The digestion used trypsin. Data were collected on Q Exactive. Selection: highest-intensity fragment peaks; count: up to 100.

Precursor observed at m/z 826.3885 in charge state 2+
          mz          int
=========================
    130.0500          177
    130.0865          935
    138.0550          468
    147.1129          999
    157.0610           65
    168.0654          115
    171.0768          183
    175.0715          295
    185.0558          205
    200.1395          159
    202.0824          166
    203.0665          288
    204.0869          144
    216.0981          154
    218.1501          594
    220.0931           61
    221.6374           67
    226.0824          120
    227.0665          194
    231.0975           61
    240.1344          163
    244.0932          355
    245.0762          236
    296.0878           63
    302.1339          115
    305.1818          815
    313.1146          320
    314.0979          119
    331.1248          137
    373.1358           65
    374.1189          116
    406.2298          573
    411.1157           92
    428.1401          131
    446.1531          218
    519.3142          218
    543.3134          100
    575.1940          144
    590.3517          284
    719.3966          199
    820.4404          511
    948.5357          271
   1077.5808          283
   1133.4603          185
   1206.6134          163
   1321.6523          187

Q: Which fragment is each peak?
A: y1 = 147.11; y2 = 218.15; y3 = 305.18; y4 = 406.23; y5 = 519.31; y6 = 590.35; y7 = 719.40; y8 = 820.44; y9 = 948.54; y10 = 1077.58; y11 = 1206.61; y12 = 1321.65; b2 = 203.07; b3 = 331.12; b4 = 446.15; b5 = 575.19; b10 = 1133.46; y1-NH3 = 130.09; y2-H2O = 200.14; b2-H2O = 185.06; b3-H2O = 313.11; b3-NH3 = 314.10; b4-H2O = 428.14; a2 = 175.07; int SQ = 216.10; int DE-H2O = 227.07; int TE = 231.10; int QD = 244.09; int DE = 245.08; int TEA = 302.13; int QDE = 373.14; int DEE = 374.12

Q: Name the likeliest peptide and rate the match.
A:
1) DSQDEEKTEALTSAK (prob. 99%)

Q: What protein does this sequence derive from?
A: Gelsolin (GSN, Q28372), residues 663 to 677 (other genes whose proteins hold it: 1).